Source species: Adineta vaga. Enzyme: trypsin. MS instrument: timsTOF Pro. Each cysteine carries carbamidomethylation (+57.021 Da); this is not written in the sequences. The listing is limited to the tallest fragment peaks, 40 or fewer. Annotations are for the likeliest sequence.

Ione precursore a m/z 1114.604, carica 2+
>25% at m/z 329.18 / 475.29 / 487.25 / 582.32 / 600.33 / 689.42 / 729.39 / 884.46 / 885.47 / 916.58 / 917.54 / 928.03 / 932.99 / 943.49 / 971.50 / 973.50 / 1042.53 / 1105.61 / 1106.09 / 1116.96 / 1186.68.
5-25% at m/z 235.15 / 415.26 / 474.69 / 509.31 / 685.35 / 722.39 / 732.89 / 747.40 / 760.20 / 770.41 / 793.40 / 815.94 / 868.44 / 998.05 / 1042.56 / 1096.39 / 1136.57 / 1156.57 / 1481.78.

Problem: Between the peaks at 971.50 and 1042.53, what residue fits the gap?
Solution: Observed difference: 71.03. Matching residue: alanine (A). Residue mass: 71.04.

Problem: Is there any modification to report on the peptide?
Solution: None.

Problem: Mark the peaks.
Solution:
- y_4, 475.29
- y_6 +LT, 689.42
- y_13, 1186.68
- y_19^2+, 928.03
- y_21^2+ +QT, 1042.56
- b_5, 487.25
- b_6 +L, 600.33
- b_7 +F, 747.40
- b_8 +H, 884.46
- b_9 +S, 971.50
- b_10 +A, 1042.53
- b_12 +GG, 1156.57
- b_15^2+ +GVG, 685.35
- b_17^2+ +VA, 770.41
- b_21^2+, 998.05
- y_16-NH3^2+, 732.89
- b_6-H2O, 582.32
- b_7-H2O, 729.39
- b_20-NH3^2+, 932.99
- parent-H2O^2+, 1105.61
- parent-NH3^2+, 1106.09
- int(QLS), 329.18
- b_8 isotope, 885.47

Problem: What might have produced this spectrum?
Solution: SGQTLLFHSAGGGVGVALTQLSK, 99%